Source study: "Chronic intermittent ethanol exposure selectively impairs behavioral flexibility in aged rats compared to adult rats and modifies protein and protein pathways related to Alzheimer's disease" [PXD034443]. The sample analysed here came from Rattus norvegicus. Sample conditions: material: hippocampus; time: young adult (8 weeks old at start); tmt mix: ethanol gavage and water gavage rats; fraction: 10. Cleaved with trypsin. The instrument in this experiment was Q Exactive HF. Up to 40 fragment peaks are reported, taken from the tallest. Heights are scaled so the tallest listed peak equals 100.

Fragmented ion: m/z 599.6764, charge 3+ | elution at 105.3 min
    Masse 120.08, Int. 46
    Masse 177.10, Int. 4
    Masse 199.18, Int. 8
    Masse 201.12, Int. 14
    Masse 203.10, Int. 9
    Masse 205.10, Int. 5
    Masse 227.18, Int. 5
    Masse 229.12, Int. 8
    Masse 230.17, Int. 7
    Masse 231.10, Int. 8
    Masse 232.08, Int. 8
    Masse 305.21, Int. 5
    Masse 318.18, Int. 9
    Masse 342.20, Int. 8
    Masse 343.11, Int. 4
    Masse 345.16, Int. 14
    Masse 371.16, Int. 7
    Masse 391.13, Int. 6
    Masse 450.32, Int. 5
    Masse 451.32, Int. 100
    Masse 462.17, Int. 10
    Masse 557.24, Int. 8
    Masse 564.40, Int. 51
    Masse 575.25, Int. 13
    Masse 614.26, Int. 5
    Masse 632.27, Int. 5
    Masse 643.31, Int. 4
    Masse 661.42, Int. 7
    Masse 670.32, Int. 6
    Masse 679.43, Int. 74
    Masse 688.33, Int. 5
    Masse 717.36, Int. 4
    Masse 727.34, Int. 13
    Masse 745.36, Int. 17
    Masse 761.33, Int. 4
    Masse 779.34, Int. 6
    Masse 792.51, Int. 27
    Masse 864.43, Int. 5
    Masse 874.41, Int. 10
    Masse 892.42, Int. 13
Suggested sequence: TEC(cam)ALLGFLLDLK(tmtpro), probability 70% or TEC(cam)ALLGFILDLK(tmtpro), probability 25%
Leucine and isoleucine cannot be told apart here.
Identified fragments for the first candidate: {"120.08": "immonium F", "177.10": "int(GF-CO)", "199.18": "int(LL-CO)", "201.12": "int(LD-CO)", "203.10": "a2", "205.10": "int(GF)", "227.18": "int(LL)", "229.12": "int(LD)", "231.10": "b2", "232.08": "int(C(cam)A)", "305.21": "cleaved tag", "318.18": "int(LGF)", "342.20": "int(LLD)", "345.16": "int(C(cam)AL)", "391.13": "b3", "451.32": "y1", "462.17": "b4", "557.24": "b5-H2O", "564.40": "y2", "575.25": "b5", "661.42": "y3-H2O", "670.32": "b6-H2O", "679.43": "y3", "688.33": "b6", "717.36": "a7", "727.34": "b7-H2O", "745.36": "b7", "792.51": "y4", "864.43": "a8", "874.41": "b8-H2O", "892.42": "b8"}